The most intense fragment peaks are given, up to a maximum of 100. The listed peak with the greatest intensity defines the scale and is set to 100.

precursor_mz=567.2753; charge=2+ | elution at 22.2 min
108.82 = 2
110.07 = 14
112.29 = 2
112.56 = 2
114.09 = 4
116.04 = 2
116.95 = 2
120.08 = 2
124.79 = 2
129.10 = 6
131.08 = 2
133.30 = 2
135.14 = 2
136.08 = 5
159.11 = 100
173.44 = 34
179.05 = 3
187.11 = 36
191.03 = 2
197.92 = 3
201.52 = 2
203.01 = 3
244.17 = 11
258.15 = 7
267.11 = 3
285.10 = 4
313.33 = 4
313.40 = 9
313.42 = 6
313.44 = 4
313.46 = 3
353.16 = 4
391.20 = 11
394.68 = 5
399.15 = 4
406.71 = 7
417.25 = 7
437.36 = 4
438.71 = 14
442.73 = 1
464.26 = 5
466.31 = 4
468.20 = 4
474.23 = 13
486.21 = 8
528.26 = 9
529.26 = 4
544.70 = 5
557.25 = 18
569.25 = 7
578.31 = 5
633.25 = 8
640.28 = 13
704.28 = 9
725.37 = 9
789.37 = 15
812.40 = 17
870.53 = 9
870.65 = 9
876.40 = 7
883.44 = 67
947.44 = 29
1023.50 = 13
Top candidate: SVASFNHM(+15.99)PK (99%)
Modifications: oxidation on M8
Mass error: +2.2 ppm
Matched intensity: 64%
Bond coverage: 6 of 9
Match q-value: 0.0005
Protein match: Slit homolog 2 protein (SLIT2, O94813)
Residues: 191-200
Taxon: Homo sapiens
Measured neutral mass: 1132.536 Da
Fragment matches:
  110.07 imm(H)
  120.08 imm(F)
  129.10 y1-H2O
  159.11 a2
  187.11 b2
  244.17 y2
  258.15 b3
  285.10 int. HM(+15.99)
  391.20 y3
  399.15 int. NHM(+15.99)
  406.71 y7-CH4SO^2+
  438.71 y7^2+
  464.26 y4-CH4SO
  474.23 y8^2+
  486.21 int. SFNH
  528.26 y4
  578.31 y5-CH4SO
  725.37 y6-CH4SO
  789.37 y6
  812.40 y7-CH4SO
  876.40 y7
  883.44 y8-CH4SO
  947.44 y8

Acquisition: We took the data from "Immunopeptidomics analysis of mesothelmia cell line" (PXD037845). Material from Homo sapiens was analysed. The samples were not digested with a protease. Acquired on Orbitrap Fusion.